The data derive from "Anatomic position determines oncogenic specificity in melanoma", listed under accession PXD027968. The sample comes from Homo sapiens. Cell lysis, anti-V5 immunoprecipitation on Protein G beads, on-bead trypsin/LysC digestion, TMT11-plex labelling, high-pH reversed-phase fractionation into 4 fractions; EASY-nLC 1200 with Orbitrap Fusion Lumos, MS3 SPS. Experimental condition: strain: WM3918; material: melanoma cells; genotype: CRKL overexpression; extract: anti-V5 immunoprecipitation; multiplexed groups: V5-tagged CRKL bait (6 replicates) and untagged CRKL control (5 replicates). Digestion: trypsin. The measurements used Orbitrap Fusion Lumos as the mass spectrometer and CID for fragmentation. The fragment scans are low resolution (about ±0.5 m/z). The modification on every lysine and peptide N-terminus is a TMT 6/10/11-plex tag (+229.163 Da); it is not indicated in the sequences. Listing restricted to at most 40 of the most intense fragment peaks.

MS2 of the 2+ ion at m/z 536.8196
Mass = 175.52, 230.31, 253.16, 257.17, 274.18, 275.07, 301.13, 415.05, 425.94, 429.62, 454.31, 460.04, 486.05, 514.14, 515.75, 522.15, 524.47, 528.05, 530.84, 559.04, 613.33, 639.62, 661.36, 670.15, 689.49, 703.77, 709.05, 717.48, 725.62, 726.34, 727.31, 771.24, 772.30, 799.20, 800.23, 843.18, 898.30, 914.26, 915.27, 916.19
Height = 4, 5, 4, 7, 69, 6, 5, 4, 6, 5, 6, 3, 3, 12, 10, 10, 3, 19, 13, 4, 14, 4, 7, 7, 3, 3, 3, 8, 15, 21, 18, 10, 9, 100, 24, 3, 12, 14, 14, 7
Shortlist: {"ANVVGEVR": "99%"}
PTMs: only the fixed ones
Theoretical neutral mass: 1071.6239 Da
Precursor mass error: +0.7 ppm
Backbone bonds with an ion: 7 of 7
From protein: Protein transport protein Sec16A (SEC16A, O15027)
Location: 629-636
Order taken from the database: none
What each peak is: 274.18 [y2], 301.13 [b1], 415.05 [b2], 460.04 [y4], 486.05 [a3], 514.14 [b3], 559.04 [y5], 613.33 [b4], 670.15 [b5], 771.24 [a6], 799.20 [b6], 800.23 [b6 isotope], 898.30 [b7]